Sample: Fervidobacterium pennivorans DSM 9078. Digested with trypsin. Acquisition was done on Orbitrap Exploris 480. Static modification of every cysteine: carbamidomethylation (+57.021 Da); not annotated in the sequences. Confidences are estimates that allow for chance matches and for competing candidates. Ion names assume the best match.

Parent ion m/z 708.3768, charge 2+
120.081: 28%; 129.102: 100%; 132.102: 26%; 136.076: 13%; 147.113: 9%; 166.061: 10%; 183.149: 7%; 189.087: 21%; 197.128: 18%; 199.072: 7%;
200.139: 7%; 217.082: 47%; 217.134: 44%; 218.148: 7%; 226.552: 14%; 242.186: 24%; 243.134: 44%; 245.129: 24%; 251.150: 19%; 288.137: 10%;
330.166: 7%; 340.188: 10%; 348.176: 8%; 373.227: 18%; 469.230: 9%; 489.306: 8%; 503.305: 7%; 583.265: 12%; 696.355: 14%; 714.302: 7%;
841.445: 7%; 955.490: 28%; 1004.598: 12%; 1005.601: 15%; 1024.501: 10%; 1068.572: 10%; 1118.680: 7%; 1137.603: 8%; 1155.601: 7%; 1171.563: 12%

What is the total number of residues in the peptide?
Peptide length = 12 residues.

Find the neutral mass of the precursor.
Computed: 1414.739 Da. Method: (m/z − 1.00728) × 2.

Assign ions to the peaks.
132.102 y1, 348.176 y3, 242.186 b2, 373.227 b3, 841.445 b7, 955.490 b8, 1068.572 b9, 1155.601 b10, 243.134 y2-18, 330.166 y3-18, 1137.603 b10-18, 340.188 internal PLE, 469.230 internal PLEE, 696.355 internal PLEENI

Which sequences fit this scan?
LKMPLEENISEL - 99%

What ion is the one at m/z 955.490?
The identity of the m/z 955.490 peak is b8: the first 8 residues (LKMPLEEN), charge 1+.

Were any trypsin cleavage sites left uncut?
1, namely after K2.